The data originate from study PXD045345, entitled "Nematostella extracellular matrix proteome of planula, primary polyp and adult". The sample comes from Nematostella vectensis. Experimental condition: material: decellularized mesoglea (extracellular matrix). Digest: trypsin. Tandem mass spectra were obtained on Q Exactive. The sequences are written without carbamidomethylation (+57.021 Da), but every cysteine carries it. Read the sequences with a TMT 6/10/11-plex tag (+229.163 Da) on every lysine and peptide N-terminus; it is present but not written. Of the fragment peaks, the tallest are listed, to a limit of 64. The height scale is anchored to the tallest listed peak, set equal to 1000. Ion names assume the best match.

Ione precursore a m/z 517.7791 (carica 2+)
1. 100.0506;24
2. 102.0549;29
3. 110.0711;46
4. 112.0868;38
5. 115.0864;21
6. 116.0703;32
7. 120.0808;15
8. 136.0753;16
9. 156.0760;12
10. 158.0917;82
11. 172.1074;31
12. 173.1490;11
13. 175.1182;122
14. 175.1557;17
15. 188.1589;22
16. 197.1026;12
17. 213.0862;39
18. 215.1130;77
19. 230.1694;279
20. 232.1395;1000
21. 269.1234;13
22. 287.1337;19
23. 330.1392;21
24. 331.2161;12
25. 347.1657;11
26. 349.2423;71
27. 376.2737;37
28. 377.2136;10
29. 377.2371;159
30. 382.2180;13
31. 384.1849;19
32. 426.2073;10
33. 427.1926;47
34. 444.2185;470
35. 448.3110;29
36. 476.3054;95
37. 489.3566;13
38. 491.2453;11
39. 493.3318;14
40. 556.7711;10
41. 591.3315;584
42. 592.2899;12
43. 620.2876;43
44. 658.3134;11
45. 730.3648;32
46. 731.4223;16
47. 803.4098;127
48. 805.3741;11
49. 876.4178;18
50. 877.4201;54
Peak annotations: 175.1182 [y1 +R], 232.1395 [y2 +G], 347.1657 [y3 +D], 444.2185 [y4 +P], 658.3134 [y6 +VD], 377.2371 [b1 +F], 476.3054 [b2 +V], 591.3315 [b3 +D], 803.4098 [b5 +PD], 158.0917 [y1-NH3], 215.1130 [y2-NH3], 330.1392 [y3-NH3], 426.2073 [y4-H2O], 427.1926 [y4-NH3], 349.2423 [a1], 448.3110 [a2], 213.0862 [int(DP)], 112.0868 [immonium R-NH3], 120.0808 [immonium F], 230.1694 [cleaved tag]
Peptide call: FVDPDGR
Probability correct: 99%
Alternatives: -
PTMs: only the fixed ones
Molecular formula: C43[13C]4H72N11[15N]O14
Cleavages seen: 6 of 6
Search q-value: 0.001
Measured neutral mass: 1033.544 Da